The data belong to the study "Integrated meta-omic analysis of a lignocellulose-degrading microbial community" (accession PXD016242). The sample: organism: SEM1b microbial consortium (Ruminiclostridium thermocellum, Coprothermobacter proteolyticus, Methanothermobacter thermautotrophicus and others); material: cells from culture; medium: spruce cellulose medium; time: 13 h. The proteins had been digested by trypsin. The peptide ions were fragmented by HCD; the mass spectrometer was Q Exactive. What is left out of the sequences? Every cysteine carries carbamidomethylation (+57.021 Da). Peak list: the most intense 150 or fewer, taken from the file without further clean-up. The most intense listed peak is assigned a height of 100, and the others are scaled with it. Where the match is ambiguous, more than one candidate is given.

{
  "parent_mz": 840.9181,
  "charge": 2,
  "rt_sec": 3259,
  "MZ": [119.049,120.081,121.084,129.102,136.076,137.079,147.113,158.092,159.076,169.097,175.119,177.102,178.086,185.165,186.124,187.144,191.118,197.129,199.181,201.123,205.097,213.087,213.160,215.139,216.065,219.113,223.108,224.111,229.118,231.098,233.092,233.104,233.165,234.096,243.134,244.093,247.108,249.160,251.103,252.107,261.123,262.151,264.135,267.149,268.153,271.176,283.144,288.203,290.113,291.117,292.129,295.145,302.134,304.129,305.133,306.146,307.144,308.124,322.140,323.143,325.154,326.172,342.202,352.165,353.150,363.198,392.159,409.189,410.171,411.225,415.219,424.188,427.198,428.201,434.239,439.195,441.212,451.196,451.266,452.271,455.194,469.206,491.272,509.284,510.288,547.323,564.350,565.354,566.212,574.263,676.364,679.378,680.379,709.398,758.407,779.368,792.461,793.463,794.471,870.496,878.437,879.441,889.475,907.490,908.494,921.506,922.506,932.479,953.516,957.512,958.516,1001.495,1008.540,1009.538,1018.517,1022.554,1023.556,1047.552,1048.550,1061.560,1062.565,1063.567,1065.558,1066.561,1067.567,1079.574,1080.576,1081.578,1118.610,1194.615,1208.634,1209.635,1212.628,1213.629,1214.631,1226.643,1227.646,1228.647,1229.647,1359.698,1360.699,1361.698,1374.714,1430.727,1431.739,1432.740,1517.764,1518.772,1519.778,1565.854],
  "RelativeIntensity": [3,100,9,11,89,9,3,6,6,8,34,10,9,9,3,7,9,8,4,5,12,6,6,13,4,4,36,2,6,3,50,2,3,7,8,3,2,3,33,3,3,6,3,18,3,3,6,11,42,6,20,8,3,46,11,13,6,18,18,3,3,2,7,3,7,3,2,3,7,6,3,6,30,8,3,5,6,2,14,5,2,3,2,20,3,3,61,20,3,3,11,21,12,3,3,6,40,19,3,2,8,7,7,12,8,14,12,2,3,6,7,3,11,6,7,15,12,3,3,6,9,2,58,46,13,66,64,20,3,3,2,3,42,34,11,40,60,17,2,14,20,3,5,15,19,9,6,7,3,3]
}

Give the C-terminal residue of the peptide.
Arginine, R.

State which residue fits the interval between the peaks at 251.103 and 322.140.
Observed 71.037, residue mass 71.037, matched to alanine (A).

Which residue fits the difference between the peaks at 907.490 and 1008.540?
The distance between the peaks is 101.050, which fits the residue mass of threonine (T), 101.048.

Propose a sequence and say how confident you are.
{"YSAFFGTDLDLYLR": "almost certain"}

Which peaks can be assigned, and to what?
120.081,Imm-F
121.084,Imm-F M+1
136.076,Imm-Y
137.079,Imm-Y M+1
158.092,y1-NH3
159.076,int(SA)
175.119,y1
177.102,int(FG-CO)
191.118,int(AF-CO)
201.123,int(DL-CO)
205.097,int(FG)
219.113,int(AF)
223.108,a2
224.111,a2 M+1
229.118,int(DL)
233.092,b2-H2O
234.096,b2-H2O M+1
251.103,b2
252.107,b2 M+1
267.149,int(FF-CO)
268.153,int(FF-CO) M+1
271.176,y2-NH3
288.203,y2
295.145,int(FF)
304.129,b3-H2O
305.133,b3-H2O M+1
306.146,int(SAF)
322.140,b3
323.143,b3 M+1
342.202,int(LDL)
352.165,int(FFG)
434.239,y3-NH3
441.212,a4
451.196,b4-H2O
451.266,y3
452.271,y3 M+1
469.206,b4
547.323,y4-NH3
564.350,y4
565.354,y4 M+1
679.378,y5
680.379,y5 M+1
792.461,y6
793.463,y6 M+1
794.471,y6 M+2
889.475,y7-H2O
907.490,y7
908.494,y7 M+1
1008.540,y8
1009.538,y8 M+1
1047.552,y9-H2O
1048.550,y9-H2O M+1
1065.558,y9
1066.561,y9 M+1
1067.567,y9 M+2
1194.615,y10-H2O
1212.628,y10
1213.629,y10 M+1
1214.631,y10 M+2
1359.698,y11
1360.699,y11 M+1
1361.698,y11 M+2
1430.727,y12
1431.739,y12 M+1
1432.740,y12 M+2
1517.764,y13
1518.772,y13 M+1
1519.778,y13 M+2

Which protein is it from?
Nicotinamidase-related amidase (SAMN05660923_01785, A0A1H2ZD63, Tepidimicrobium xylanilyticum), residues 95 to 108 (not unique: other genes encoding it, 1).